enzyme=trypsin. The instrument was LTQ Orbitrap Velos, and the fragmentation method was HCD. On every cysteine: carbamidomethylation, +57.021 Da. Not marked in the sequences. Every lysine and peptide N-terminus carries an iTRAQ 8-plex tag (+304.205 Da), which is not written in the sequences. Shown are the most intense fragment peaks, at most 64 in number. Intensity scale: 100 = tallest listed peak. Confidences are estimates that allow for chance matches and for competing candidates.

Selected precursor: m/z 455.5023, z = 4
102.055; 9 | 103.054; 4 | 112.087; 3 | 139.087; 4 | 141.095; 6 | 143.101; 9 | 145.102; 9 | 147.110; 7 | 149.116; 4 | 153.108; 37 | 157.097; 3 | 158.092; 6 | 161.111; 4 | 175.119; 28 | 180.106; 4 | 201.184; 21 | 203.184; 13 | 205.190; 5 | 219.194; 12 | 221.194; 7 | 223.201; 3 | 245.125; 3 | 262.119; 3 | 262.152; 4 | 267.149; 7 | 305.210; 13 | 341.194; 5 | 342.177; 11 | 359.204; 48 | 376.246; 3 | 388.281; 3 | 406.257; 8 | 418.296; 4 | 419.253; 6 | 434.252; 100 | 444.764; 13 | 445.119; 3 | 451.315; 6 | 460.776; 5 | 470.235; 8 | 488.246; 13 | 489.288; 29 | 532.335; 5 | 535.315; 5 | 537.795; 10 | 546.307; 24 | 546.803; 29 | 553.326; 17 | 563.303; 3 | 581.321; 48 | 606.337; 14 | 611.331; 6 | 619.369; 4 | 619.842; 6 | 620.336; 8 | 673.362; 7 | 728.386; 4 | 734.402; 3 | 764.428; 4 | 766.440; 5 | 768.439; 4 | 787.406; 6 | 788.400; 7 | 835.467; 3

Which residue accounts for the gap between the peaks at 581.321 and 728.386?
For a gap of 147.065, the match is phenylalanine (F), with residue mass 147.068.

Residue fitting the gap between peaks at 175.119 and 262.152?
Here the gap is 87.033, a match for serine (S) with its residue mass of 87.032.

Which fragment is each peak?
y1 +R 175.119 | y2 +S 262.152 | y3 +P 359.204 | y3^2 180.106 | y4 +E 488.246 | y5^2 +K 460.776 | y6^2 +G 489.288 | y7^2 +N 546.307 | y8^2 +F 619.842 | b1 +E 434.252 | b2 +F 581.321 | b3 +F 728.386 | y1-NH3 158.092 | y2-NH3 245.125 | y3-H2O 341.194 | y3-NH3 342.177 | y4-H2O 470.235 | y7-NH3^2 537.795 | y8-NH3^2 611.331 | a1 406.257 | a2 553.326 | int. FN 262.119 | int. GKE 619.369 | imm E 102.055 | imm R-NH3 112.087 | cleaved tag 305.210 | y7^2 13C 546.803 | y8^2 13C 620.336

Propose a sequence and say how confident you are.
EFFNGKEPSR (confident)